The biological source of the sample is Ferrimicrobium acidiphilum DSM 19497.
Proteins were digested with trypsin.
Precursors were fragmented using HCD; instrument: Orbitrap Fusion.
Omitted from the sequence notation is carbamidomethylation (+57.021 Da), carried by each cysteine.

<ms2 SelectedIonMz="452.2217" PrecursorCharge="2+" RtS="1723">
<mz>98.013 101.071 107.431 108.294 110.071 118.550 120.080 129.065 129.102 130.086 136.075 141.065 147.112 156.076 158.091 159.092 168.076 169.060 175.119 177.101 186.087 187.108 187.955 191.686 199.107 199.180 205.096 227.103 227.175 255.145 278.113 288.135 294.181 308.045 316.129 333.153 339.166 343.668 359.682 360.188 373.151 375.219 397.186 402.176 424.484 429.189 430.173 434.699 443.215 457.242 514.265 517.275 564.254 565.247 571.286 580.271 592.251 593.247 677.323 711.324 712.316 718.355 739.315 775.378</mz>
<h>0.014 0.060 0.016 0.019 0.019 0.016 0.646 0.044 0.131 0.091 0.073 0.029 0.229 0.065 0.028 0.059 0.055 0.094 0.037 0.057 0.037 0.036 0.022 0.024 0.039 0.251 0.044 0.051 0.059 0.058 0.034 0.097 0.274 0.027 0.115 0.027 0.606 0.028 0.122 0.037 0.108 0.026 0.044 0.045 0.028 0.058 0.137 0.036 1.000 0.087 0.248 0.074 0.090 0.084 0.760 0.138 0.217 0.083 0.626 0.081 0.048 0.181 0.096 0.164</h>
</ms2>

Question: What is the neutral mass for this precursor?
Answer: 902.429 Da, i.e. (m/z − 1.00728) × 2.

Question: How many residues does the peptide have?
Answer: Peptide length = 8 residues.

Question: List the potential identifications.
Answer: {"QGFGGYFK": "99%"}

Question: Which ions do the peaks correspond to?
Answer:
a1 101.071
imm. F 120.080
y1-H2O 129.102
y1-NH3 130.086
imm. Y 136.075
y1 147.112
a2 158.091
b2-H2O 168.076
b2-NH3 169.060
int GF-CO 177.101
b2 186.087
int GF 205.096
int GGY 278.113
y2 294.181
b3-NH3 316.129
b3 333.153
y6++ 359.682
b4-NH3 373.151
b5-H2O 429.189
b5-NH3 430.173
parent-H2O++ 443.215
y3 457.242
y4 514.265
y5 571.286
b6-H2O 592.251
y6 718.355
b7-H2O 739.315
y7 775.378

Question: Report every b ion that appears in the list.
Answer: b2 and b3.

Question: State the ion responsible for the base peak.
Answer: The signal at m/z 443.215 is annotated parent-H2O++: the whole peptide after loss of water.

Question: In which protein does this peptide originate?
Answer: ATP synthase subunit a (atpB, A0A0D8FW98), residues 141 to 148.